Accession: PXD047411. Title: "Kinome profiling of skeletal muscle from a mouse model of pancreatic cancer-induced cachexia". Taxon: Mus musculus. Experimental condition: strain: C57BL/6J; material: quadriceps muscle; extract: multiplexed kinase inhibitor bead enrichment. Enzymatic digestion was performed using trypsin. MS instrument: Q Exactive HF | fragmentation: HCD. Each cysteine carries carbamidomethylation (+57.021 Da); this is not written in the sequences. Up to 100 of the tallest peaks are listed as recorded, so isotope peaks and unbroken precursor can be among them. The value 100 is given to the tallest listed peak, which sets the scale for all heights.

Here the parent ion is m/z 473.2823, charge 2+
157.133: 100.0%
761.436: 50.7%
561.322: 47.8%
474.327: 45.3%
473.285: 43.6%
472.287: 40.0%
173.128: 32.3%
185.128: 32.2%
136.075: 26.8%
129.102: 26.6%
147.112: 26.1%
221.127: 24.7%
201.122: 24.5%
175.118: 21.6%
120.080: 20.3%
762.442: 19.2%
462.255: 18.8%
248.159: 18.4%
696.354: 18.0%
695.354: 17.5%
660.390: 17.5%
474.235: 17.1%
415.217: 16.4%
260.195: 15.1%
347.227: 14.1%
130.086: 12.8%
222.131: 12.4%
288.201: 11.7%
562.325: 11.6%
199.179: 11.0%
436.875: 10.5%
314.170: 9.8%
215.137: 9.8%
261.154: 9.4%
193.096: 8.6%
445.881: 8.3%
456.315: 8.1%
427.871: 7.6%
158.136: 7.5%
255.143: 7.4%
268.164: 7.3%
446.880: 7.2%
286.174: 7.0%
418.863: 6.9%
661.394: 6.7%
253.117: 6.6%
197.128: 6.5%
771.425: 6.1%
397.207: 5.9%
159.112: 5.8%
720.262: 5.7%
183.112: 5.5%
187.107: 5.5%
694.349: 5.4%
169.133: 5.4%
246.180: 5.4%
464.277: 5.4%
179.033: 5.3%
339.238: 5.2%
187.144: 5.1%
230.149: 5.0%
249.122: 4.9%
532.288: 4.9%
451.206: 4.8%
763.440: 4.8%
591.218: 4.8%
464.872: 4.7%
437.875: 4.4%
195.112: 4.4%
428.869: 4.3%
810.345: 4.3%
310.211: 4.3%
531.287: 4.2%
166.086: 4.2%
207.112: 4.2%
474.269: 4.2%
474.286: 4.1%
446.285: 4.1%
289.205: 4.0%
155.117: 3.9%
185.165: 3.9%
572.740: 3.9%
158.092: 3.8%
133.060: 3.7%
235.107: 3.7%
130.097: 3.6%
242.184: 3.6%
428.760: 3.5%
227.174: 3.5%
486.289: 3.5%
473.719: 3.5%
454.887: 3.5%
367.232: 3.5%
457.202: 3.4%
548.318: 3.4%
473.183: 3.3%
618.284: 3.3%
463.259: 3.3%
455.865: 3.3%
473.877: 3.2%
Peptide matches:
  ALTVVDVTK [0.99]
Mods: none | Molecular formula: C42H76N10O14 | Mass error: -4.4 ppm | Intensity explained: 45% | Protein match: Titin (Ttn, A2ASS6) | Taxon: Mus musculus | Neutral mass: 944.550 Da | Peptide ends: one end was not made by the enzyme
Peak annotations:
129.102 → y1-H2O+
130.086 → y1-NH3+
147.112 → y1+
157.133 → a2+
158.136 → a2+ isotope
185.128 → b2+
230.149 → y2-H2O+
248.159 → y2+
268.164 → b3-H2O+
286.174 → b3+
314.170 → int VVD
347.227 → y3+
367.232 → b4-H2O+
415.217 → int TVVD
428.760 → y8-H2O++
462.255 → y4+
463.259 → y4+ isotope
464.277 → p-H2O++
473.285 → p++
561.322 → y5+
562.325 → y5+ isotope
660.390 → y6+
661.394 → y6+ isotope
761.436 → y7+
762.442 → y7+ isotope
763.440 → y7+ 2nd isotope